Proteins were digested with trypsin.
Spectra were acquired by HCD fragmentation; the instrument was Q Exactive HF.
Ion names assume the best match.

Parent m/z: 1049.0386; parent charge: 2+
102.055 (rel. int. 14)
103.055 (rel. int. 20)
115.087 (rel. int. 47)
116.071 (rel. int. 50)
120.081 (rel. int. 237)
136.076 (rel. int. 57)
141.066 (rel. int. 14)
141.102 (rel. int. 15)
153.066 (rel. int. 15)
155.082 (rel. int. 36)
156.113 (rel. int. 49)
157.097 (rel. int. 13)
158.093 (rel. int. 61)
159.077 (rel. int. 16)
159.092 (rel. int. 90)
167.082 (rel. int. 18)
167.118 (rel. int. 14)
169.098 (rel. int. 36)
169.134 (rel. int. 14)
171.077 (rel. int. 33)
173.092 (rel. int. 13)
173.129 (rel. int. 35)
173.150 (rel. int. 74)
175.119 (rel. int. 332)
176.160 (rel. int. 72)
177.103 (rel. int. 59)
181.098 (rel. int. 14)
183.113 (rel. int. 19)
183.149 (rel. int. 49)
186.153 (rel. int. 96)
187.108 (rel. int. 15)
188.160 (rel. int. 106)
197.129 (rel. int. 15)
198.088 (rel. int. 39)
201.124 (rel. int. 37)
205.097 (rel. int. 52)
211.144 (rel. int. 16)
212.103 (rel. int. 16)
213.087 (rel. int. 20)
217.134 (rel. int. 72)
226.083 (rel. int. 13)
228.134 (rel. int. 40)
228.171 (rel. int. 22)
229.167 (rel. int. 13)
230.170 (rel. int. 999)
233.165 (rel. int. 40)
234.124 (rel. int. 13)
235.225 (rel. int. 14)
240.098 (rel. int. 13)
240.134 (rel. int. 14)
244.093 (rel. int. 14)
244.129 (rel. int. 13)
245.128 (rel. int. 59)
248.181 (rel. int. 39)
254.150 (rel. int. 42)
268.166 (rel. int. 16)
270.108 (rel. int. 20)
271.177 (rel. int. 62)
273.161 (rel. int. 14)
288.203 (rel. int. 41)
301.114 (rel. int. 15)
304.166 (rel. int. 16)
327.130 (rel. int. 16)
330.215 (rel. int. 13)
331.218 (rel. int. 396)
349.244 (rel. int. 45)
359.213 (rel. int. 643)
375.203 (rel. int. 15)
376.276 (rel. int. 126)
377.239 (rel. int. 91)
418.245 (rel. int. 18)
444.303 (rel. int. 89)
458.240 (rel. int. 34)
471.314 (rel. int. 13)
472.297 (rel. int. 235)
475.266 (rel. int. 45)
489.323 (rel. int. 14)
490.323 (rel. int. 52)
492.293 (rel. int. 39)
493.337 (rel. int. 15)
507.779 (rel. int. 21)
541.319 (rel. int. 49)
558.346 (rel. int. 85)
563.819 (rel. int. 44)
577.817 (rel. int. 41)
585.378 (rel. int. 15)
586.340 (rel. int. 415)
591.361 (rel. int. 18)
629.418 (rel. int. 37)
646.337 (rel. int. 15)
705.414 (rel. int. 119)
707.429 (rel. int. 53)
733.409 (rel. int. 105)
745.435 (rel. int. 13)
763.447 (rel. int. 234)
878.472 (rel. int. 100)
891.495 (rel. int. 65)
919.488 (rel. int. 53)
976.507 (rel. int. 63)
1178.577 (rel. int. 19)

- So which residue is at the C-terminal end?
  R, arginine.

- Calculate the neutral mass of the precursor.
  2096.063 Da, i.e. (m/z − 1.00728) × 2.

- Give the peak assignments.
  y1	175.12
y2	288.20
y4	492.29
y5	591.36
y7	763.45
y8	878.47
y12	1178.58
b1	359.21
b2	472.30
b3	586.34
b4	733.41
b5	919.49
b6	976.51
y1-17	158.09
y2-17	271.18
y3-17	418.25
y4-17	475.27
y7-18	745.44
a1	331.22
a2	444.30
a3	558.35
a4	705.41
a5	891.50
int. AT-18	155.08
int. VG	157.10
int. AT	173.09
int. TV-28	173.13
int. GF-28	177.10
int. TV-18	183.11
int. TV	201.12
int. GF	205.10
int. LN	228.13
int. AGD	244.09
int. GAGD	301.11
int. VGF	304.17
int. LNF	375.20
immonium E	102.06
immonium F	120.08
immonium W	159.09
tag ion	230.17

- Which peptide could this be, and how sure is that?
  [TMT6plex]-ELNFWGAGDDATVGFLR
Confidence: 0.99
Competing matches: none

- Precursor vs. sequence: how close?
  The calculated value is m/z 1049.0338, and the resulting error is +4.6 ppm.